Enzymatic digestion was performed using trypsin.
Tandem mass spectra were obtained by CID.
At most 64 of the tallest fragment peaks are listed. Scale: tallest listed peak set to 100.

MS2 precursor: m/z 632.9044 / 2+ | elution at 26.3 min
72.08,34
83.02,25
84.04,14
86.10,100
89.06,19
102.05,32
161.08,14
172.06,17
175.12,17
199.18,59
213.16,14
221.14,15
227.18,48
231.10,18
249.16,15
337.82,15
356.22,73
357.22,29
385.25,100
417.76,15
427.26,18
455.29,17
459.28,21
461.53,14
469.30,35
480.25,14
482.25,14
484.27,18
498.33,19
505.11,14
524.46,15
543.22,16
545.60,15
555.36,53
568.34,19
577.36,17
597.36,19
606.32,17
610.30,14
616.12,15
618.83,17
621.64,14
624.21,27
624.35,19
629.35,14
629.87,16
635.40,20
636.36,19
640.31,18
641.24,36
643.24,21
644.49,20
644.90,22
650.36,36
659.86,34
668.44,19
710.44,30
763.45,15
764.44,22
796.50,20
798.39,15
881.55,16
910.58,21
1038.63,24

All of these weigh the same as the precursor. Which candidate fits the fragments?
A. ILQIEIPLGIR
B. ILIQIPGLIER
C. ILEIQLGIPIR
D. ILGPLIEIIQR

Candidate C: ILEIQLGIPIR. Ion types: b and y; matched: 8 for A, 3 for B, 13 for C and 3 for D.

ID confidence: 99%
Annotated peaks:
- imm. E-H2O, 84.04
- imm. L/I, 86.10
- imm. E, 102.05
- y1, 175.12
- a2, 199.18
- b2, 227.18
- b3, 356.22
- y3, 385.25
- y8(2+), 455.29
- b4, 469.30
- y4, 498.33
- y5, 555.36
- b5, 597.36
- y6, 668.44
- b6, 710.44
- y7, 796.50
- y9, 1038.63